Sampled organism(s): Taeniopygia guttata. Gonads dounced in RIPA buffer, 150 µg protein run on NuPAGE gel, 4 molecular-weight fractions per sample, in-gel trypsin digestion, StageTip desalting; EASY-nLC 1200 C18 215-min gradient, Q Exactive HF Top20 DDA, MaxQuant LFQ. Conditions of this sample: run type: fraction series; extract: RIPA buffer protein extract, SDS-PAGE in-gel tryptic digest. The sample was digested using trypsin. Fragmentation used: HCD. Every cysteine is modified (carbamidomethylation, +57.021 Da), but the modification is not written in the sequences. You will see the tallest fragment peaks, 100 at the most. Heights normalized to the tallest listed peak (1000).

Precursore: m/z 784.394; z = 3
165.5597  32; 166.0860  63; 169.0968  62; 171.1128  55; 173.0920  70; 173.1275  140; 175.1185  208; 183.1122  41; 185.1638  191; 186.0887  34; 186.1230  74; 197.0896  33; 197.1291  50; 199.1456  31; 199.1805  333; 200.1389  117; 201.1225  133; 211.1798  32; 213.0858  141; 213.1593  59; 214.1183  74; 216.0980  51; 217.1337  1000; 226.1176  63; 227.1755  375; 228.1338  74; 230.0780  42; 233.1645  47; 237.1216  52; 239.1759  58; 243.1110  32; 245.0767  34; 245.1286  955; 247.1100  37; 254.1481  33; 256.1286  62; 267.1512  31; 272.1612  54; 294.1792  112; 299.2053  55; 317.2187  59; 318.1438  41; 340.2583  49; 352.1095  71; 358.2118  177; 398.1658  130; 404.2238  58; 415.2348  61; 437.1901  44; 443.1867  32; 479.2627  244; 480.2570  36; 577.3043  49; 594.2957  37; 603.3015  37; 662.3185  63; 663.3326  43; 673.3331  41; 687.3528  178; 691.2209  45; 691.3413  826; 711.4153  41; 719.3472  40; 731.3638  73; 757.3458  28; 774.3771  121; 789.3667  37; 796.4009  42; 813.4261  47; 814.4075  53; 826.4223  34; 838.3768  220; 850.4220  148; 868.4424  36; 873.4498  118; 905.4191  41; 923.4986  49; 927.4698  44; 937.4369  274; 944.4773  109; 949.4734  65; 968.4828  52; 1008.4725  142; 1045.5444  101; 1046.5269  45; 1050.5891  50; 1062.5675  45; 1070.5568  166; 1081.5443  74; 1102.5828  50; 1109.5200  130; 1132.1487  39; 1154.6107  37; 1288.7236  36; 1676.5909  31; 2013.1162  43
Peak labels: 294.1792 y2 | 479.2627 y4 | 594.2957 y5 | 691.3413 y6 | 838.3768 y7 | 937.4369 y8 | 1008.4725 y9 | 1109.5200 y10 | 245.1286 b2 | 358.2118 b3 | 415.2348 b4 | 711.4153 b7 | 923.4986 b9 | 1070.5568 b10 | 673.3331 y6-H2O | 774.3771 y7-CH4SO | 873.4498 y8-CH4SO | 944.4773 y9-CH4SO | 1154.6107 b11-NH3 | 577.3043 b11-H2O++ | 217.1337 a2 | 169.0968 int(PA) | 171.1128 int(IG) | 173.0920 int(TA) | 186.0887 int(GQ) | 186.1230 int(GK) | 213.0858 int(PD) | 247.1100 int(VM[Oxidation]) | 254.1481 int(TAV-H2O) | 272.1612 int(TAV) | 299.2053 int(IGK) | 398.1658 int(PDGQ)
Call: [Delta:H(2)C(2)]-AFIGKPAPDFTATAVM[Oxidation]PDGQFK (fairly high)
Monoisotopic mass: 2350.1668 Da
Explained intensity: 56%
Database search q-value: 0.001
Residues whose order the peaks leave open: A1-F2, K5-A7, P8-D9, T11-A12, G19-Q20, F21-K22